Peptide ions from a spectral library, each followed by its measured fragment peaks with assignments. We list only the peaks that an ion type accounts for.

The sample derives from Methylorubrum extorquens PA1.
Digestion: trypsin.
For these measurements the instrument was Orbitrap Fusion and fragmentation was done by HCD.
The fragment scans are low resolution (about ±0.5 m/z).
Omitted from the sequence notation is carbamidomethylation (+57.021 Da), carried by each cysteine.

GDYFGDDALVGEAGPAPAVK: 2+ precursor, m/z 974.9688
    896.58; 1000 [y10]
    897.56; 673 [y10 13C]
    414.22; 614 [y4]
    136.14; 550 [immonium Y]
    995.62; 436 [y11]
    336.16; 326 [b3]
    639.37; 321 [y7]
    710.54; 319 [y8]
    582.29; 249 [y6]
    415.29; 215 [y4 13C]
    711.58; 173 [y8 13C]
    1108.78; 142 [y12]
    246.18; 141 [y2]
    936.43; 123 [b9-H2O]
    483.09; 116 [b4]
    1179.76; 114 [y13]
    954.58; 102 [b9]
    841.03; 100 [b8]
    821.61; 98 [y9-H2O]
    120.26; 83 [immonium F]
    655.32; 76 [b6]
    512.10; 69 [a5]
    1053.50; 66 [b10]
    839.65; 61 [y9]
    173.01; 57 [b2]
    465.24; 54 [b4-H2O]
Assignment confidence: 99%

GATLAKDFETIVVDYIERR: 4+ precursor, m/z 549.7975
    525.56; 1000 [y8^2]
    368.84; 694 [y5^2]
    828.25; 677 [y13^2]
    129.15; 491 [b2]
    632.32; 473 [y10^2]
    582.04; 297 [y9^2]
    595.27; 243 [y14^3]
    770.78; 194 [y12^2]
    927.70; 187 [y15^2]
    120.18; 106 [immonium F]
    230.15; 96 [b3]
Assignment confidence: 99%

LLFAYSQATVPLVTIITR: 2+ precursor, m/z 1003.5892
    912.64; 1000 [y8]
    913.63; 475 [y8 13C]
    1112.78; 390 [y10]
    1113.82; 320 [y10 13C]
    374.26; 282 [b3]
    227.22; 257 [b2]
    603.38; 212 [y5]
    1011.78; 210 [y9]
    1183.84; 192 [y11]
    445.31; 173 [b4]
    199.10; 143 [a2]
    1012.82; 118 [y9 13C]
    895.63; 109 [y8-NH3]
    120.26; 101 [immonium F]
    580.50; 95 [a5]
    389.34; 90 [y3]
    604.47; 82 [y5 13C]
    136.19; 68 [immonium Y]
    1398.92; 63 [y13]
    823.67; 61 [b7]
    417.38; 57 [a4]
    702.43; 53 [y6]
    1165.83; 50 [y11-H2O]
    1311.81; 48 [y12]
    276.19; 48 [y2]
Assignment confidence: 99%

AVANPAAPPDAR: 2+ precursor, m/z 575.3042
    555.29; 1000 [y5]
    794.49; 894 [y8]
    214.18; 663 [a3]
    397.68; 612 [y8^2]
    246.03; 459 [y2]
    626.45; 418 [y6]
    171.11; 391 [b2]
    556.19; 310 [y5 13C]
    795.49; 297 [y8 13C]
    143.22; 264 [a2]
    175.22; 242 [y1]
    507.22; 212 [b6-NH3]
    242.18; 142 [b3]
    436.20; 141 [b5-NH3]
    697.40; 140 [y7]
    578.38; 125 [b7-NH3]
    356.19; 108 [b4]
    158.09; 87 [y1-NH3]
    453.25; 84 [b5]
    979.60; 81 [y10]
    627.49; 72 [y6 13C]
Assignment confidence: 99%

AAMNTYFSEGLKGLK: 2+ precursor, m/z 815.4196
    978.76; 1000 [y9]
    744.49; 677 [y7]
    1141.70; 469 [y10]
    246.05; 419 [a3]
    1356.80; 350 [y12]
    615.46; 340 [y6]
    136.13; 336 [immonium Y]
    806.82; 310 [prec-H2O^2]
    858.44; 288 [a8]
    831.62; 282 [y8]
    120.13; 274 [immonium F]
    1142.73; 236 [y10 13C]
    317.30; 234 [y3]
    471.28; 225 [b5-H2O]
    1242.81; 201 [y11]
Assignment confidence: 99%